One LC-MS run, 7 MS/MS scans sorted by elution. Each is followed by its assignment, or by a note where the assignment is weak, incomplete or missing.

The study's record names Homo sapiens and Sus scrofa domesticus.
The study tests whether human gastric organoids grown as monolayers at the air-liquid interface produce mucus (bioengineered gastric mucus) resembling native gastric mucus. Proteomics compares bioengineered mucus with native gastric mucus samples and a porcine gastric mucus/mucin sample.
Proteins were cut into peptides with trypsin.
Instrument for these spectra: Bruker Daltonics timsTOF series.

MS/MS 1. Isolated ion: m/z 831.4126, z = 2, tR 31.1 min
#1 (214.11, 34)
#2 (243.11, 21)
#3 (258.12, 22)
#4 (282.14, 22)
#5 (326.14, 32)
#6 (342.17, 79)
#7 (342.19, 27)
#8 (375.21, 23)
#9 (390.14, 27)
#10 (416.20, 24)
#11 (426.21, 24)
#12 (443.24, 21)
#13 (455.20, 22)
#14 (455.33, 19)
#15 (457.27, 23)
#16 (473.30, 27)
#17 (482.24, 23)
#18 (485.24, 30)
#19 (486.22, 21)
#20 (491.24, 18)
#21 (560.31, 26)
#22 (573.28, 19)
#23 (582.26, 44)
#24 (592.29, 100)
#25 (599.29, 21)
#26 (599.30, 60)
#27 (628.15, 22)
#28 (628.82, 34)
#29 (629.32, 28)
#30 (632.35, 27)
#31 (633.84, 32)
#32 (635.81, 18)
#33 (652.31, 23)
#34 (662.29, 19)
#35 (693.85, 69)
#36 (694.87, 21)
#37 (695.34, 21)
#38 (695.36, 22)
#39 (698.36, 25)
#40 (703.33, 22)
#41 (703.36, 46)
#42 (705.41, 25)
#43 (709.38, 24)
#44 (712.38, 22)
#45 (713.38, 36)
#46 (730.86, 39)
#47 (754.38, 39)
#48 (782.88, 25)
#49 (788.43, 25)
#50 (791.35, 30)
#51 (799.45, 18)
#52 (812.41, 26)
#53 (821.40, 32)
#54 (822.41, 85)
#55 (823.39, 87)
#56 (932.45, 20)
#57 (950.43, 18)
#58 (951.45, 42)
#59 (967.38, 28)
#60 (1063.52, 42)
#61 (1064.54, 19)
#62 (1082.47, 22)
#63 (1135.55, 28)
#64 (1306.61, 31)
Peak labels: [(491.24, "y5"), (592.29, "y6 +T"), (821.40, "y8 +TQ"), (950.43, "y9 +E"), (1063.52, "y10 +L"), (258.12, "b2 +AW"), (599.29, "b5 +VNQ"), (712.38, "b6 +L"), (703.33, "y7-NH3"), (693.85, "y13-H2O++"), (582.26, "b5-NH3"), (695.36, "b6-NH3"), (822.41, "parent-H2O++"), (342.17, "internal-VNQ")]
Peptide: AWVNQLETQTGEASK [90%]
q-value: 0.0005 | Protein's organism: Homo sapiens

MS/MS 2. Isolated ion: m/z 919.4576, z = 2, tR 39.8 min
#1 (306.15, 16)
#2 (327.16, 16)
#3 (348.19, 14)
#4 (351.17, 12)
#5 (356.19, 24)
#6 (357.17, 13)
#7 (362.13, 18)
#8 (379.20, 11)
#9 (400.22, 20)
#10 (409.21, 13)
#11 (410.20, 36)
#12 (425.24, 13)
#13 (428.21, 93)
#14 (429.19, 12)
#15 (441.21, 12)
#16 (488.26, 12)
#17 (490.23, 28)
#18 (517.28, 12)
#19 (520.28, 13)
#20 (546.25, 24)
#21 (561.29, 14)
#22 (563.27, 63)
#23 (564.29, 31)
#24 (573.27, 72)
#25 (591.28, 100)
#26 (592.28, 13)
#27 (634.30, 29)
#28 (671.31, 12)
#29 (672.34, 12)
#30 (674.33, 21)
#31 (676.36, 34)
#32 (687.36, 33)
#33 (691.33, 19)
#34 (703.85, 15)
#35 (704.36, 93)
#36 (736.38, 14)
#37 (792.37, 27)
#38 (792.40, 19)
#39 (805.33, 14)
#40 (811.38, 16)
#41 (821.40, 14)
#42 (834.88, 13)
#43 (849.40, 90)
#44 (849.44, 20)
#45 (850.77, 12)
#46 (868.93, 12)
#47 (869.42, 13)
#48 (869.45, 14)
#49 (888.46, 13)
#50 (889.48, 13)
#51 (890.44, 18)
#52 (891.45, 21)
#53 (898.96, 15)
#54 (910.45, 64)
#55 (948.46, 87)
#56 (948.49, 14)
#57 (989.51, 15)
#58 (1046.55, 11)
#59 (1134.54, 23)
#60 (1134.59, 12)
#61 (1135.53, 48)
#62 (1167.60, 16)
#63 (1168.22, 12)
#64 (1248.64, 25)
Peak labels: [(563.27, "y5"), (634.30, "y6 +A"), (691.33, "y7 +G"), (792.37, "y8 +T"), (849.40, "y9 +G"), (948.46, "y10 +V"), (1134.54, "y11 +W"), (868.93, "y17++"), (428.21, "b5"), (591.28, "b6 +Y"), (704.36, "b7 +L"), (890.44, "b8 +W"), (989.51, "b9 +V"), (811.38, "y16-H2O++"), (410.20, "b5-H2O"), (573.27, "b6-H2O"), (676.36, "a7"), (910.45, "parent-H2O++"), (327.16, "internal-PSAA"), (348.19, "internal-AYL"), (490.23, "internal-PSAAY")]
Peptide: TPSAAYLWVGTGASEAEK [99%]
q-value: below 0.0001

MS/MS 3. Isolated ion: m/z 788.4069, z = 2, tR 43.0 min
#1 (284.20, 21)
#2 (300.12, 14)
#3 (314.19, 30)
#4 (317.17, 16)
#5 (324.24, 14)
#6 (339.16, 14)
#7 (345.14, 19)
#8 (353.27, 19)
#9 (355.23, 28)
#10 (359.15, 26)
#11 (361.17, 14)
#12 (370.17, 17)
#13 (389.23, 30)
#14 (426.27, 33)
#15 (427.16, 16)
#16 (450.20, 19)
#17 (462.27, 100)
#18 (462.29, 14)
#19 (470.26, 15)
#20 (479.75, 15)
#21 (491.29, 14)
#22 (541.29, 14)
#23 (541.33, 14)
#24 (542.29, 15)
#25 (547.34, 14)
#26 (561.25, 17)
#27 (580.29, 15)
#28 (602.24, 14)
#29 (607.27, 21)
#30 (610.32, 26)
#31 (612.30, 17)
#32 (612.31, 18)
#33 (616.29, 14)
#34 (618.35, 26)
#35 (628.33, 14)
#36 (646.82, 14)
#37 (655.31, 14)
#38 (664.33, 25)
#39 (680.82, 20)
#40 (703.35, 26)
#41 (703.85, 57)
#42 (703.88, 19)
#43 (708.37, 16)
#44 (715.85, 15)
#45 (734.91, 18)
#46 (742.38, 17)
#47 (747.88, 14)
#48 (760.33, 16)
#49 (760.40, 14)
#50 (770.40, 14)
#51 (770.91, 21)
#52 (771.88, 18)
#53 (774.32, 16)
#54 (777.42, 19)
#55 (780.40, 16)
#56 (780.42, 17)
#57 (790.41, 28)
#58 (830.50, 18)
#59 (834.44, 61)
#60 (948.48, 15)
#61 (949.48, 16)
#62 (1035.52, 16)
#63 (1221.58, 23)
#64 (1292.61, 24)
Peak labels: [(462.27, "y4"), (664.33, "y6 +SD"), (777.42, "y7 +L"), (834.44, "y8 +G"), (948.48, "y9 +N"), (1035.52, "y10 +S"), (1221.58, "y12 +AD"), (1292.61, "y13 +A"), (646.82, "y13++"), (703.35, "y14++ +I"), (284.20, "b3 +GLI"), (355.23, "b4 +A"), (426.27, "b5 +A"), (541.29, "b6 +D"), (628.33, "b7 +S"), (742.38, "b8 +N"), (760.40, "y7-NH3"), (610.32, "b7-H2O"), (300.12, "internal-SDP"), (949.48, "y9 13C")]
Peptide: GLIAADSNGLSDPFAK [99%]
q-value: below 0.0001

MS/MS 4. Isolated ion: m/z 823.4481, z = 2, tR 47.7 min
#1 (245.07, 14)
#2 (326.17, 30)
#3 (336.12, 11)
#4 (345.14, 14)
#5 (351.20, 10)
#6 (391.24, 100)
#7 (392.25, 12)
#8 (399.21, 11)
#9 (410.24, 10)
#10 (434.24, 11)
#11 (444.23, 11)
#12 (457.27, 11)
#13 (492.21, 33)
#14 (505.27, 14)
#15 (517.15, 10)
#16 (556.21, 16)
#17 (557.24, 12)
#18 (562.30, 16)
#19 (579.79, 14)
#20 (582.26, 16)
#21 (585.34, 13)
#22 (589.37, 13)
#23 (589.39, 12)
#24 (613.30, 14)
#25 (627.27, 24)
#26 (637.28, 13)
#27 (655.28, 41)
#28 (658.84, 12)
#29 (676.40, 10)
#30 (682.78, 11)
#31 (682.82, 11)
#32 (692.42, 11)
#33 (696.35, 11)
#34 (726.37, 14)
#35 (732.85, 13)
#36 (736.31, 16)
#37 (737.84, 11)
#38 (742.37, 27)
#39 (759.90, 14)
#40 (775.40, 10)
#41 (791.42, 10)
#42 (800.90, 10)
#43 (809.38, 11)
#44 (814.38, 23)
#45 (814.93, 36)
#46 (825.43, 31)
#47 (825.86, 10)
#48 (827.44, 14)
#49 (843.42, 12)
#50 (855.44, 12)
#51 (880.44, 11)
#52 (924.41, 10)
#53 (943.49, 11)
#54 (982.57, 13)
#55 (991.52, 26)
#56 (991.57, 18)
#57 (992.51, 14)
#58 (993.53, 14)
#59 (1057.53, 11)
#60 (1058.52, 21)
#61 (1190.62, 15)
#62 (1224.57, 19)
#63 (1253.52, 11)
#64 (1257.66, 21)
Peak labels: [(391.24, "y3 +PFK"), (589.37, "y5 +VV"), (791.42, "y7 +SD"), (742.37, "b7"), (855.44, "b8 +L"), (1057.53, "b10 +SD"), (814.93, "parent-NH3++")]
Peptide: KAQDEGLLSDVVPFK [90%]
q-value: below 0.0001

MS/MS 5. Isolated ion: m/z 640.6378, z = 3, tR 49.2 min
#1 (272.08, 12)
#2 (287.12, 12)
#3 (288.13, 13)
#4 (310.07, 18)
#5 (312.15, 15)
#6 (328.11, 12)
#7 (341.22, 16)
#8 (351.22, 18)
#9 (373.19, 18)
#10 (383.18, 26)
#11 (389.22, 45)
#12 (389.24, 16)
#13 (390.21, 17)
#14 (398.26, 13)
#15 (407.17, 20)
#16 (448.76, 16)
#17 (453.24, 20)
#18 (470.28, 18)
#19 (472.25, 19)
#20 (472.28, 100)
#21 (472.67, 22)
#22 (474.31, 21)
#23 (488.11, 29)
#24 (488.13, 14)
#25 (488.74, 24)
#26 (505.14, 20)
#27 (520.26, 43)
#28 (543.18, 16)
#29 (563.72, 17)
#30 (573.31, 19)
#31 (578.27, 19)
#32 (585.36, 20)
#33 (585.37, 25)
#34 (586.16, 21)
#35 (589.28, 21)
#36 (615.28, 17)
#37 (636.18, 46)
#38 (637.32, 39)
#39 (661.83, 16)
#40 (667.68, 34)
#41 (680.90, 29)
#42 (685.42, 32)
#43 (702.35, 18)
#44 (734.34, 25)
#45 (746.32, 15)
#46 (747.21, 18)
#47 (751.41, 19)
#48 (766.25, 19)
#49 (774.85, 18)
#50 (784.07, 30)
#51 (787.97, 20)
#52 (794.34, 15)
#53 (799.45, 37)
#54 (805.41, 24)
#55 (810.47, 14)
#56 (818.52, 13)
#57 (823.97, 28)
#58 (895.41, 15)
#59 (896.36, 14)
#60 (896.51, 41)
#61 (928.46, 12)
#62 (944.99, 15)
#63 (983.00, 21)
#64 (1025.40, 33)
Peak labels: [(472.28, "y4"), (585.36, "y5 +L"), (799.45, "y7 +DV"), (896.51, "y8 +P"), (448.76, "y8++"), (389.22, "b3 +FLQ"), (520.26, "b4 +M"), (794.34, "b6 +C(cam)N"), (328.11, "internal-DDP"), (373.19, "internal-LQM"), (637.32, "internal-PDVLPD")]
Peptide: FLQMC(cam)NDDPDVLPDLK [90%]
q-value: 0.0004

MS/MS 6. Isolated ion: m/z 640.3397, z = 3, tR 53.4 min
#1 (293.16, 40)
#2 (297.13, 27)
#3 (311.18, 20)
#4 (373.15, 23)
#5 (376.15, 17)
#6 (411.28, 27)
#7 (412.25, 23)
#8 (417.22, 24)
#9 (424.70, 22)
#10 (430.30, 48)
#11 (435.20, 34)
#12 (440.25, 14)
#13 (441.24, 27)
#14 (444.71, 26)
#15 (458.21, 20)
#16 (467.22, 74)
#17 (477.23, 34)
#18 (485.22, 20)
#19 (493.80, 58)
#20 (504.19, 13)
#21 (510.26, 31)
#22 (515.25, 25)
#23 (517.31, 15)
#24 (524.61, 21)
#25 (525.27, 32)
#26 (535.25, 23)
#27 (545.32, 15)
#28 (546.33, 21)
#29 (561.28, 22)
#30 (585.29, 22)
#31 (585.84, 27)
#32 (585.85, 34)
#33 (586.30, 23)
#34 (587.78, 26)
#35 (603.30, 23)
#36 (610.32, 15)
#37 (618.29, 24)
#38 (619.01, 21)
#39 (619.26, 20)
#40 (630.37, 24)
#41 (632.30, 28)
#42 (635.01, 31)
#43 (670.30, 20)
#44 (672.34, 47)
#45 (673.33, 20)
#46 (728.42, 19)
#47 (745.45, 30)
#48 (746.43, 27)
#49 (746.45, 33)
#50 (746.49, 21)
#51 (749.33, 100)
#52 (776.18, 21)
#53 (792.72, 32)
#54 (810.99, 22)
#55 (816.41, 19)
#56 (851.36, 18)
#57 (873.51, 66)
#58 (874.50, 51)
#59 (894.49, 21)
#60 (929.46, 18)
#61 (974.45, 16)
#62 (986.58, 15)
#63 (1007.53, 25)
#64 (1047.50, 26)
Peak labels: [(430.30, "y4"), (545.32, "y5 +D"), (745.45, "y7 +SL"), (873.51, "y8 +Q"), (986.58, "y9 +I"), (493.80, "y9++"), (585.84, "y11++ +PS"), (618.29, "b5"), (749.33, "b6 +M"), (467.22, "b8++ +PS"), (587.78, "b10++ +IQ"), (728.42, "y7-NH3"), (373.15, "b3-NH3"), (458.21, "b8-H2O++"), (515.25, "b9-NH3++")]
Peptide: M(ox)NKEVMPSIQSLDALVK [70%] or MNKEVM(ox)PSIQSLDALVK [20%]
The doubt is over which residue is modified.
Protein's organism: Homo sapiens

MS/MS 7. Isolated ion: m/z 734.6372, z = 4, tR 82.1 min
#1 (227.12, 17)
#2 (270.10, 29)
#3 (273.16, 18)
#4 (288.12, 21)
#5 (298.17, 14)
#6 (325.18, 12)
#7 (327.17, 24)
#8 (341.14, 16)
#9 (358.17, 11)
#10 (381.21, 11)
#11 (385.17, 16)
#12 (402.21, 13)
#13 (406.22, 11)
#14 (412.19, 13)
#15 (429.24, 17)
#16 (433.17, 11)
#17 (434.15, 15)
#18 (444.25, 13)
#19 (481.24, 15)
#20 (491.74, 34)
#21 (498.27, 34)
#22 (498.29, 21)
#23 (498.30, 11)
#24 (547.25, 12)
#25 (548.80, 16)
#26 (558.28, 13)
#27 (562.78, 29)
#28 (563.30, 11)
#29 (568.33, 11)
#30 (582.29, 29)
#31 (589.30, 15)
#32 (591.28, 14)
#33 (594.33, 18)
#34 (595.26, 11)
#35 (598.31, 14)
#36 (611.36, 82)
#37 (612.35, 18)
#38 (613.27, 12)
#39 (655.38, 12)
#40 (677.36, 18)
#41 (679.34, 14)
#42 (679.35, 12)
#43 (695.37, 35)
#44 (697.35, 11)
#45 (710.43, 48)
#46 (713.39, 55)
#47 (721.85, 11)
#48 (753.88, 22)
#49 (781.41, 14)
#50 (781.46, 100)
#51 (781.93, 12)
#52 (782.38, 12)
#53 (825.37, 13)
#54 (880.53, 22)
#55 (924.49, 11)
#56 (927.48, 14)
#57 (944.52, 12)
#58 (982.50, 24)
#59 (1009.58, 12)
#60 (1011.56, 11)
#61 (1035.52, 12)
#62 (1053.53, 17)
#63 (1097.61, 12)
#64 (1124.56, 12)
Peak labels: [(498.27, "y4"), (611.36, "y5 +I"), (710.43, "y6 +V"), (781.46, "y7 +A"), (880.53, "y8 +V"), (1009.58, "y9 +E"), (548.80, "y10++ +S"), (327.17, "b4"), (713.39, "b8"), (982.50, "b11 +PDG"), (1053.53, "b12 +A"), (1124.56, "b13 +A"), (594.33, "y5-NH3"), (481.24, "b6-H2O"), (582.29, "b7-H2O"), (695.37, "b8-H2O"), (1035.52, "b12-H2O")]
Peptide: TGPAATTLPDGAAAESLVESSEVAVIGFFK [90%]
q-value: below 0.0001 | Protein's organism: Homo sapiens